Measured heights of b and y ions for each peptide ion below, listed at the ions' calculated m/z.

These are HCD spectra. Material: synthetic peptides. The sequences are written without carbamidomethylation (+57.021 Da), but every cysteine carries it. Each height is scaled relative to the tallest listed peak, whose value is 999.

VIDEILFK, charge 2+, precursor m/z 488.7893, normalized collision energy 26
147.113 [40] <y1>
213.160 [220] <b2>
294.181 [90] <y2>
328.187 [20] <b3>
407.265 [60] <y3>
457.229 [30] <b4>
520.349 [50] <y4>
570.313 [20] <b5>
649.392 [70] <y5>
764.419 [999] <y6>

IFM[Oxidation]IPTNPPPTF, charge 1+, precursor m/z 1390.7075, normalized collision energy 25
364.187 [30] <y3>
408.195 [70] <b3>
461.239 [70] <y4>
521.279 [40] <b4>
558.292 [999] <y5>
618.332 [20] <b5>
672.335 [40] <y6>
833.423 [140] <b7>
870.436 [250] <y8>
930.475 [90] <b8>
983.520 [20] <y9>
1027.528 [20] <b9>

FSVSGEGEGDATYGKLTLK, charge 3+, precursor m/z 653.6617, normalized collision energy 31
147.113 [230] <y1>
235.108 [509] <b2>
260.197 [110] <y2>
334.176 [40] <b3>
361.245 [130] <y3>
421.208 [50] <b4>
462.282 [30] <y8^2+>
474.329 [120] <y4>
497.800 [60] <y9^2+>
555.314 [20] <y10^2+>
583.824 [120] <y11^2+>
602.424 [40] <y5>
607.272 [30] <b6>
648.346 [100] <y12^2+>
659.445 [200] <y6>
676.856 [340] <y13^2+>
741.378 [120] <y14^2+>
769.888 [460] <y15^2+>
793.336 [40] <b8>
813.404 [999] <y16^2+>
822.508 [170] <y7>
862.939 [300] <y17^2+>
906.455 [180] <y18^2+>
923.556 [160] <y8>
994.593 [140] <y9>
1109.620 [70] <y10>
1166.642 [260] <y11>
1295.684 [30] <y12>
1352.706 [90] <y13>

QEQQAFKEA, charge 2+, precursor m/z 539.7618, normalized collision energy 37
219.098 [80] <y2>
258.108 [425] <b2>
347.193 [999] <y3>
386.167 [413] <b3>
494.261 [390] <y4>
514.226 [46] <b4>
565.298 [253] <y5>
693.357 [80] <y6>
821.415 [57] <y7>
950.458 [34] <y8>